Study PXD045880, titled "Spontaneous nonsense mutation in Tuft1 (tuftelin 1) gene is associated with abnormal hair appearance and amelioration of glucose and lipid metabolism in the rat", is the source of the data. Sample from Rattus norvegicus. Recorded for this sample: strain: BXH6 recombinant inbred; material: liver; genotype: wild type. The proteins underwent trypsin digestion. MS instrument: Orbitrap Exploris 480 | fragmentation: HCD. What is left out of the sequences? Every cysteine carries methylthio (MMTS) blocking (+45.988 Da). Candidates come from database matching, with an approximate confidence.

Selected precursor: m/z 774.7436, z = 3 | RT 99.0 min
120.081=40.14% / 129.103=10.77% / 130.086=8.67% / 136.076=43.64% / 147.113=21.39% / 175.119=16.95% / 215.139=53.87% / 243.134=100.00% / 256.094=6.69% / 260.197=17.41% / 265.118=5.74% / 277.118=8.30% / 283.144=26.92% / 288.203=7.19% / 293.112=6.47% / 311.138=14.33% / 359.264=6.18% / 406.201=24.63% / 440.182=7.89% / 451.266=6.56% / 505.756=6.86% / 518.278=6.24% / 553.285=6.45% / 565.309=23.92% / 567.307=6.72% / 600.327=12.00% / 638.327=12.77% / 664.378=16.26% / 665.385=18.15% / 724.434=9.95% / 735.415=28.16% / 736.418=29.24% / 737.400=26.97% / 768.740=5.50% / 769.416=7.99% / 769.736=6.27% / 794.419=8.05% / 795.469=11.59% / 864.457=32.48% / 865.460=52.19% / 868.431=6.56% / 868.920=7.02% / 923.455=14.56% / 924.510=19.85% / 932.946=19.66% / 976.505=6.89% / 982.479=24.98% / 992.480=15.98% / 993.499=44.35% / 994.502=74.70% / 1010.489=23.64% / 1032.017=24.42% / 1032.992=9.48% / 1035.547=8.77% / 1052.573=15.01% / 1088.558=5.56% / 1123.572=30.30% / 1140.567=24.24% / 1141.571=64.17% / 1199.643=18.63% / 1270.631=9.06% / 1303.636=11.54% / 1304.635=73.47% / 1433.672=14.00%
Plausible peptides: {"(pyro)-QRVEAAVGESLFQEAHEVVLK": "confident"}
PTMs: cyclisation to pyroglutamate on the N-terminus
Calculated mass: 2321.2016 Da
Mass error: +3.2 ppm
Explained intensity: 34%
Bond coverage: 15 of 20
From protein: glutathione transferase (Gstt3, A0A8I6GKZ0)
Protein positions: 253-273
Species: Rattus norvegicus
Measured neutral mass: 2321.209 Da
Assignments: immonium F = 120.081 | y1-H2O = 129.103 | y1-NH3 = 130.086 | y1 = 147.113 | y2 = 260.197 | y3 = 359.264 | b10²⁺ = 505.756 | y9-NH3²⁺ = 518.278 | b11-H2O²⁺ = 553.285 | y10²⁺ = 600.327 | b6 = 638.327 | y6 = 724.434 | b7 = 737.400 | p-H2O³⁺ = 768.740 | b8 = 794.419 | y7 = 795.469 | b16²⁺ = 868.431 | b9 = 923.455 | y8 = 924.510 | b17²⁺ = 932.946 | b18²⁺ = 982.479 | b10-H2O = 992.480 | b10 = 1010.489 | b19²⁺ = 1032.017 | y9-NH3 = 1035.547 | y9 = 1052.573 | b20²⁺ = 1088.558 | b11 = 1123.572 | y10 = 1199.643 | b12 = 1270.631
Likely interfering peptide: IEYFEEAVNYLR (2+), giving y1 = 175.119 | b2 = 243.134 | y2 = 288.203 | b3 = 406.201 | y3 = 451.266 | y4 = 565.309 | y5 = 664.378 | y6 = 735.415 | y7 = 864.457 | y8 = 993.499 | y9 = 1140.567 | y10 = 1303.636